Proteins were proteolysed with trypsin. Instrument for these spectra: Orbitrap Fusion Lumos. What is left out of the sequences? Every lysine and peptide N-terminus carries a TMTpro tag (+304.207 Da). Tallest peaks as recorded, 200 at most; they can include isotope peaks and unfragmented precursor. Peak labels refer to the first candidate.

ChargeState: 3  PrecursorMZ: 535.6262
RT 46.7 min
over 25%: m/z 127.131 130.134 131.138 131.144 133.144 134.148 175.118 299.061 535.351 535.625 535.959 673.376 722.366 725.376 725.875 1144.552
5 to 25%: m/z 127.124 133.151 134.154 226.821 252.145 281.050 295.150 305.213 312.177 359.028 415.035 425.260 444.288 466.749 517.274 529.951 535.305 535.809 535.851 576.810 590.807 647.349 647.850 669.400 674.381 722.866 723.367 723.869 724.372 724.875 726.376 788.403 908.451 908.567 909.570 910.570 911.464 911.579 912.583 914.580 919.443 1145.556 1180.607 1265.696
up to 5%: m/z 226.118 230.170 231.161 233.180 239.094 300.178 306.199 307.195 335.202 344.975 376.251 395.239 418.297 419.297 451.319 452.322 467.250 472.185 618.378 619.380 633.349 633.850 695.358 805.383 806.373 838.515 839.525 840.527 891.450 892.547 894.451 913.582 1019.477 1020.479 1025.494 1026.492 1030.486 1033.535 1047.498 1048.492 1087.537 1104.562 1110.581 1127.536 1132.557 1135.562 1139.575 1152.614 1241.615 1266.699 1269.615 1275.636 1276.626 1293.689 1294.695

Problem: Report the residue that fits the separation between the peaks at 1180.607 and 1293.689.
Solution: Subtraction gives 113.082, which matches the residue mass of leucine or isoleucine (L/I) (113.084).

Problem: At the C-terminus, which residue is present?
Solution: Arginine [R].

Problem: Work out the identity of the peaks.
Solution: 127.124 = reporter ion; 127.131 = reporter ion; 130.134 = reporter ion; 131.138 = reporter ion; 131.144 = reporter ion; 133.144 = reporter ion; 133.151 = reporter ion; 134.148 = reporter ion; 134.154 = reporter ion; 175.118 = y1+; 226.118 = internal PQ; 231.161 = b1++; 295.150 = y2-NH3+; 305.213 = intact tag; 312.177 = y2+; 335.202 = b3-NH3++; 425.260 = y3+; 466.749 = b5++; 467.250 = b5++ isotope; 472.185 = internal PQMD; 517.274 = b6++; 529.951 = precursor-NH3+++; 535.625 = precursor+++; 535.959 = precursor+++ isotope; 590.807 = b7++; 647.349 = b8++; 647.850 = b8++ isotope; 669.400 = b3-NH3+; 673.376 = y5+; 674.381 = y5+ isotope; 788.403 = y6+; 919.443 = y7+; 1033.535 = b6+; 1047.498 = y8+; 1048.492 = y8+ isotope; 1127.536 = y9-NH3+; 1144.552 = y9+; 1145.556 = y9+ isotope; 1152.614 = a7+; 1180.607 = b7+; 1265.696 = a8+; 1266.699 = a8+ isotope; 1293.689 = b8+; 1294.695 = b8+ isotope

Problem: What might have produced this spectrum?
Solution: RPQMDTFIHR (99%)